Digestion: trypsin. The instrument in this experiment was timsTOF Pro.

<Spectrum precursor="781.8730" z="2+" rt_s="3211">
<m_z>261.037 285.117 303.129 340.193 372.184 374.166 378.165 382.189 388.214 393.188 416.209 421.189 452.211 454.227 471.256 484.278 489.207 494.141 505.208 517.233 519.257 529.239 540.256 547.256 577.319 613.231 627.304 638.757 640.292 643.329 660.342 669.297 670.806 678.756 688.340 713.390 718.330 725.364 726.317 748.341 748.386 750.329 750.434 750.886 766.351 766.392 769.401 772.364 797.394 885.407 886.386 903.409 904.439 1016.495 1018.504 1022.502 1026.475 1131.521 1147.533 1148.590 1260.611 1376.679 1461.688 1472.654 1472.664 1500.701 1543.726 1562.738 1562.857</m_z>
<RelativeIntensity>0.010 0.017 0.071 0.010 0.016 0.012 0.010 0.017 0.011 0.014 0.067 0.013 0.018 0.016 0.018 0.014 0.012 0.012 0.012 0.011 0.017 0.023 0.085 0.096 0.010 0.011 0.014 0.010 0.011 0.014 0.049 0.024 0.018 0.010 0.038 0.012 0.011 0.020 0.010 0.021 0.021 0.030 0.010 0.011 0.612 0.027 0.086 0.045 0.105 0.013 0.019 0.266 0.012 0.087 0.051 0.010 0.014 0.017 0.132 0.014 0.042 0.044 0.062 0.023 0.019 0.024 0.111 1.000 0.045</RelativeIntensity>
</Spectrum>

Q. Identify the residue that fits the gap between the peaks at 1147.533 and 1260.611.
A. Peak-to-peak difference 113.078; matches leucine or isoleucine (L/I), residue mass 113.084.

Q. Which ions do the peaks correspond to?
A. y3 +MSR 393.188, y4 +F 540.256, y5 +E 669.297, y6 +P 766.351, y7 +H 903.409, y7^2+ 452.211, y8 +L 1016.495, y9 +M 1147.533, y10 +L 1260.611, y12 +SN 1461.688, b3 +TSN 303.129, b4 +L 416.209, b5 +M 547.256, b6 +L 660.342, b7 +H 797.394, y6-H2O 748.341, y7-H2O 885.407, y7-NH3 886.386, b3-H2O 285.117, b5-H2O 529.239, a4 388.214, a5 519.257, a7 769.401, precursor 1562.738, PEF internal 374.166, MLH internal 382.189, PEFM internal 505.208

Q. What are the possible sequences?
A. TSNLMLHPEFMSR, secure

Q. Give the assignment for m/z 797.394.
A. The peak at m/z 797.394 is b7: the first 7 residues (TSNLMLH), charge 1+.

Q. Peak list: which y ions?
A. y3, y4, y5, y6, y7, y8, y9, y10 and y12.

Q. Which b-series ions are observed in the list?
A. b3, b4, b5, b6 and b7.

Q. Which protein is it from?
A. Complement component C8 beta chain-like isoform X7 (LOC109054711, A0A9Q9VYU2, Cyprinus carpio), residues 814 to 826; it is shared, with other genes numbering 6.